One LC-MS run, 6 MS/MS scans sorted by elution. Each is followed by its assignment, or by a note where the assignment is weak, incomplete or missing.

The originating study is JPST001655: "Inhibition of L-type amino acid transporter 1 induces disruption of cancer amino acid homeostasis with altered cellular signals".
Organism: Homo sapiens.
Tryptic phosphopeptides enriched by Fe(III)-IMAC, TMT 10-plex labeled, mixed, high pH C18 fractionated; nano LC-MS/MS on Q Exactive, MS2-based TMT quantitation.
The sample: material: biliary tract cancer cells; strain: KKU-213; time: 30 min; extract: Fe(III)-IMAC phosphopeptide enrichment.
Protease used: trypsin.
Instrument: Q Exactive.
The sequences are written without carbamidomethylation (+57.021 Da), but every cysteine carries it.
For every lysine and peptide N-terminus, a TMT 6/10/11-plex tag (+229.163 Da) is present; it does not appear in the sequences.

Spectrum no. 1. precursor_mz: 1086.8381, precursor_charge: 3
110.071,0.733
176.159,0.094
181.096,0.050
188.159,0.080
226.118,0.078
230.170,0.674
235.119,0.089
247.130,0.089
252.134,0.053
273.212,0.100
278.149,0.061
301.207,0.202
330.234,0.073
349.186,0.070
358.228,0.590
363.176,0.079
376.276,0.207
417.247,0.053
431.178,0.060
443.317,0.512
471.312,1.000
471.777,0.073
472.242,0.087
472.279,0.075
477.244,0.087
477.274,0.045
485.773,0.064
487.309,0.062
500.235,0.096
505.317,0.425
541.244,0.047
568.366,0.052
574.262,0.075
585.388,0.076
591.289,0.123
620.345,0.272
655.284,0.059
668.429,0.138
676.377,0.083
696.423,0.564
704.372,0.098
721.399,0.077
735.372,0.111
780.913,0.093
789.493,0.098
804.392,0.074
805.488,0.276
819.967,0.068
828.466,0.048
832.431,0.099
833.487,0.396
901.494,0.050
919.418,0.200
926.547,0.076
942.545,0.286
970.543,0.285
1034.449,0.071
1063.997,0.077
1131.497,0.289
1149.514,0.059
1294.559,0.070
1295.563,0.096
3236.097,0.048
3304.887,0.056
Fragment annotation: immonium H (110.071); internal PQ (226.118); intact tag (230.170); internal HP (235.119); a1 (273.212); b1 (301.207); a2 (330.234); b2 (358.228); internal PQH (363.176); y1 (376.276); b6^2 (417.247); a3 (443.317); b3 (471.312); b7^2 (485.773); y2-H2O (487.309); internal PQHH (500.235); y2 (505.317); internal PPM[Oxidation]AQ (541.244); b4 (568.366); y3 (620.345); internal PPM[Oxidation]AQN (655.284); a5 (668.429); b5 (696.423); y4 (735.372); y5-H3PO4 (804.392); a6 (805.488); b6 (833.487); y6-H3PO4 (919.418); a7 (942.545); b7 (970.543); y7-H3PO4 (1034.449); y8-H3PO4 (1131.497); y9-H3PO4 (1294.559); y9-H3PO4 M+1 (1295.563)
Peptide: AGIPQHHPPM[Oxidation]AQNLQYPDDS[Phospho]DDEK as its M+1 isotope
Conf.: confident, 99%
Modified residues: oxidation on M10 and phosphorylation on S20; Formula: C131[13C]8H212N35[15N]2O49PS; Taxon: Homo sapiens

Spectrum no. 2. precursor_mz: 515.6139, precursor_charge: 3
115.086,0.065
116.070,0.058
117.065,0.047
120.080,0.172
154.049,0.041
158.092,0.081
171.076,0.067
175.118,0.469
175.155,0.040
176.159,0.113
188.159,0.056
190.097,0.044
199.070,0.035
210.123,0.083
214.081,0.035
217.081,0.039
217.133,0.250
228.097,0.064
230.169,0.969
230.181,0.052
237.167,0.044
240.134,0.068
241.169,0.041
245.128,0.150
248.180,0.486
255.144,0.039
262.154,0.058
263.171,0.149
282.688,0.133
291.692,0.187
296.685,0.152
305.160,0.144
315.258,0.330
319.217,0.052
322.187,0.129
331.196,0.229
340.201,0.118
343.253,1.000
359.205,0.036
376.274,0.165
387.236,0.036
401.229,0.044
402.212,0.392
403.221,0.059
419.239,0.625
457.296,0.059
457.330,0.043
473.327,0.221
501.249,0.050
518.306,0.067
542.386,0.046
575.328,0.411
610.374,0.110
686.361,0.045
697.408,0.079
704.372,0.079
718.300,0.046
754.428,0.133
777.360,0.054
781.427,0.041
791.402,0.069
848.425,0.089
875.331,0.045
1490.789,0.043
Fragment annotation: immonium F (120.080); y1-NH3 (158.092); internal S[Dehydrated]T (171.076); y1 (175.118); internal SE-H2O (199.070); y3^2 (210.123); internal SE (217.081); internal PF-CO (217.133); intact tag (230.169); internal PF (245.128); y2-NH3 (305.160); a1 (315.258); y2 (322.187); b1 (343.253); y3-H2O (401.229); y3-NH3 (402.212); y3 (419.239); y4 (518.306); y5 (575.328); b4 (610.374); y6-H2O (686.361); b5 (697.408); y6 (704.372); b6 (754.428); y7 (791.402); y8 (848.425)
Peptide: LPS[Dehydrated]TSGSEGVPFR
Conf.: unlikely, 35%
Other contenders: LPSTS[Dehydrated]GSEGVPFR - unlikely, 30%; LPST[Dehydrated]SGSEGVPFR - unlikely, 25%
Positional isomers that this scan does not fully resolve.
Taxon: Homo sapiens

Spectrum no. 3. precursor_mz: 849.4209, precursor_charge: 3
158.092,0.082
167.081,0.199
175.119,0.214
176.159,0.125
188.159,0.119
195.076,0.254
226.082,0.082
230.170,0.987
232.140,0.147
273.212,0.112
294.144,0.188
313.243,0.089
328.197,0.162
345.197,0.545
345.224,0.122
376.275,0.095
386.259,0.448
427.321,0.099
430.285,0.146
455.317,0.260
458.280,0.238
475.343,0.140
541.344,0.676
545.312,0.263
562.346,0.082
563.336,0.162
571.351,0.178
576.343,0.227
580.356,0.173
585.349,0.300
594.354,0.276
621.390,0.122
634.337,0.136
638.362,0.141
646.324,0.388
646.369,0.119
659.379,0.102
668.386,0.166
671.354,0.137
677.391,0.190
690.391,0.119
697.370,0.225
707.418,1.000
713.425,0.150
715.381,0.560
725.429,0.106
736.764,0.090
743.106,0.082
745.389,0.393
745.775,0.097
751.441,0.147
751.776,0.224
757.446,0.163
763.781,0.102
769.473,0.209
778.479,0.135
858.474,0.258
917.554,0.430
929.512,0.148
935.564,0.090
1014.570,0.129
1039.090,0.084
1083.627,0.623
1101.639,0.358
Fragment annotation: y1-NH3 (158.092); y1 (175.119); intact tag (230.170); y2 (232.140); y3-NH3 (328.197); b1 (345.197); y3 (345.224); a2 (430.285); b2 (458.280); y5 (541.344); b3 (545.312); b7-H3PO4^2 (585.349); b7^2 (634.337); y7-H3PO4 (707.418); b5-H3PO4 (715.381); y9-H3PO4 (917.554)
Peptide: DLSTS[Phospho]PKPS[Phospho]PIPS[Phospho]PVLGR
Conf.: probable, 85%
Modified residues: phosphorylation on S5, phosphorylation on S9 and phosphorylation on S13; Formula: C98[13C]8H181N24[15N]2O39P3; Taxon: Homo sapiens

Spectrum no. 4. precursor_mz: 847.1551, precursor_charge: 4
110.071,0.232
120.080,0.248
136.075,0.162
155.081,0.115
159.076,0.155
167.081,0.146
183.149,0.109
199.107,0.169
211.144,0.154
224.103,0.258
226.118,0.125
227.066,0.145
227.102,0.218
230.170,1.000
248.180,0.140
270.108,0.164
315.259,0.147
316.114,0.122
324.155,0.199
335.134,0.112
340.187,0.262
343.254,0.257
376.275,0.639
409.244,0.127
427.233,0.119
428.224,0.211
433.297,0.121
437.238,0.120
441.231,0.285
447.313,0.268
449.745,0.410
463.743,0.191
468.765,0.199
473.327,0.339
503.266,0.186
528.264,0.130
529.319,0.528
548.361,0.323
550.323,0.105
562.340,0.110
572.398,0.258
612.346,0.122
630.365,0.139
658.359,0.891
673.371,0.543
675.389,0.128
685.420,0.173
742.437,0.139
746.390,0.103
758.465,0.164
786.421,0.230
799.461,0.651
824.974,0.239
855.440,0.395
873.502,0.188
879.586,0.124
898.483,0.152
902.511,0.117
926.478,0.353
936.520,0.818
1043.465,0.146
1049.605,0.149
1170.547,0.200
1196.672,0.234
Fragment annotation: immonium H (110.071); immonium F (120.080); internal GP (155.081); internal PE-CO (199.107); internal PE (227.102); intact tag (230.170); internal DGP (270.108); a1 (315.259); internal GEE (316.114); internal PPE (324.155); internal PEL (340.187); b1 (343.254); y1 (376.275); internal PPEL (437.238); y2 (447.313); y7^2 (468.765); b3 (529.319); y3 (548.361); y13^3 (550.323); a4 (630.365); b4 (658.359); y4 (685.420); y5 (742.437); b5 (786.421); y6 (799.461); y13^2 (824.974); b6-H3PO4 (855.440); y14^2 (873.502); b7-H3PO4 (926.478); y7 (936.520); y8 (1049.605); b9-H3PO4 (1170.547); y9 (1196.672)
Peptide: IGEEQS[Phospho]AEDAEDGPPELLFIHGGHTAK
Conf.: probable, 90%
Modified residues: phosphorylation on S6; Formula: C139[13C]8H228N35[15N]2O52P; Taxon: Homo sapiens

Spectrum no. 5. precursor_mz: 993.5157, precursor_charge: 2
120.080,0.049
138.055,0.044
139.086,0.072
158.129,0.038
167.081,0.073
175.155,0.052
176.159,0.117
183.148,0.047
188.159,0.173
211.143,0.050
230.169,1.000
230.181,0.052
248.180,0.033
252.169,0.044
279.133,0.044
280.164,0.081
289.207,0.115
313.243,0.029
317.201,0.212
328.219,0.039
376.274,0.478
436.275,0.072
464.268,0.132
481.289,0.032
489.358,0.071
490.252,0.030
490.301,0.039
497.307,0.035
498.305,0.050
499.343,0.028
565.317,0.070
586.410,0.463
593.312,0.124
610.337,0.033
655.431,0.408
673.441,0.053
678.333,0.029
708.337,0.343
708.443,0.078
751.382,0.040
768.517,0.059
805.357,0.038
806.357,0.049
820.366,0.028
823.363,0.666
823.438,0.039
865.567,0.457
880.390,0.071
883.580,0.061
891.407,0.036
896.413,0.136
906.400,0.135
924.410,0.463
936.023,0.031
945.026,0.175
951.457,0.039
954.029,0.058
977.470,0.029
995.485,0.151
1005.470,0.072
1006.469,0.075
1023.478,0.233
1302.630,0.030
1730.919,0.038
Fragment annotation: immonium F (120.080); internal PL-CO (183.148); internal PL (211.143); intact tag (230.169); a1 (289.207); b1 (317.201); y1 (376.274); a2 (436.275); b2 (464.268); y2 (489.358); a3 (565.317); y3 (586.410); b3 (593.312); y4-H3PO4 (655.431); b4 (708.337); y5-H3PO4 (768.517); b5-H2O (805.357); b5 (823.363); y6-H3PO4 (865.567); a6 (896.413); b6-H2O (906.400); b6 (924.410); a7 (995.485); b7-H2O (1005.470); b7-H2O M+1 (1006.469); b7 (1023.478); b10-H3PO4 (1302.630)
Peptide: SFEDDTVPLS[Phospho]PLK
Conf.: confident, 99%
Modified residues: phosphorylation on S10; Formula: C81[13C]8H143N16[15N]2O30P; Taxon: Homo sapiens; Peptide ends: one end was not made by the enzyme

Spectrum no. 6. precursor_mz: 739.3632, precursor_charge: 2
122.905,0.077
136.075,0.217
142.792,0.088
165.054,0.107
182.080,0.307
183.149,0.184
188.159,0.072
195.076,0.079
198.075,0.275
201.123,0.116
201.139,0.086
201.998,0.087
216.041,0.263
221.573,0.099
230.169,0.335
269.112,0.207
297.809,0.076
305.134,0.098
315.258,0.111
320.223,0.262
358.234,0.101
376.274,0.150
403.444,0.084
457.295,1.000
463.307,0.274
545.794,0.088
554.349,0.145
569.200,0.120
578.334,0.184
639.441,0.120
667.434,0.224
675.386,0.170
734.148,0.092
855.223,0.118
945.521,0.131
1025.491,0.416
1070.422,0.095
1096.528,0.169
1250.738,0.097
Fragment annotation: immonium Y (136.075); y1 (182.080); internal LS (201.123); immonium Y(ph) (216.041); intact tag (230.169); y2 (269.112); a1 (315.258); b2 (457.295); b3 (554.349); internal PIY[Phospho]D (569.200); a4 (639.441); b4 (667.434); b6 (1025.491); b7 (1096.528)
Peptide: INPIY[Phospho]DALSY
Conf.: confident, 99%
Modified residues: phosphorylation on Y5; Formula: C63[13C]4H102N12[15N]O22P; Taxon: Homo sapiens; Peptide ends: one end was not made by the enzyme